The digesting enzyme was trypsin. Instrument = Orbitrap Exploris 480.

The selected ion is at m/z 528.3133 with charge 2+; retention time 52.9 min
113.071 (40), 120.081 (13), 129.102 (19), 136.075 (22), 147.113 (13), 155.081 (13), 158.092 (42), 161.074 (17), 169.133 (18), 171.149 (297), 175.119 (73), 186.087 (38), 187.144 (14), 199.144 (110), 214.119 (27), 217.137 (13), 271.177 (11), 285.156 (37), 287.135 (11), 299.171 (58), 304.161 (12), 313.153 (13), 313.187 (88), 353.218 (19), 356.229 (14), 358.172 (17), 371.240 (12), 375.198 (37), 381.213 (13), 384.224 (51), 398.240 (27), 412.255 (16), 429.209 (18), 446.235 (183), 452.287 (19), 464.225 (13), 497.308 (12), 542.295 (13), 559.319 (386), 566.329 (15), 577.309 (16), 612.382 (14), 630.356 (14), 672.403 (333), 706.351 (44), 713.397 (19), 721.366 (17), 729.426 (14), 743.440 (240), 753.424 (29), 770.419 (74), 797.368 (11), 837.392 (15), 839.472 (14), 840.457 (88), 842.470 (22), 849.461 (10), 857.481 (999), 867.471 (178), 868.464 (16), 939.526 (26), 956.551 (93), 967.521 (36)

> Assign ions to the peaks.
  175.119 y1
  304.161 y2
  375.198 y3
  446.235 y4
  559.319 y5
  672.403 y6
  743.440 y7
  857.481 y8
  956.551 y9
  199.144 b2
  313.187 b3
  384.224 b4
  497.308 b5
  158.092 y1-17
  287.135 y2-17
  358.172 y3-17
  429.209 y4-17
  542.295 y5-17
  839.472 y8-18
  840.457 y8-17
  939.526 y9-17
  171.149 a2
  356.229 a4
  186.087 internal NA
  214.119 internal VN
  285.156 internal VNA
  299.171 internal NAL
  398.240 internal VNAL
  412.255 internal NALI

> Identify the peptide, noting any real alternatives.
VVNALIAAER (confident)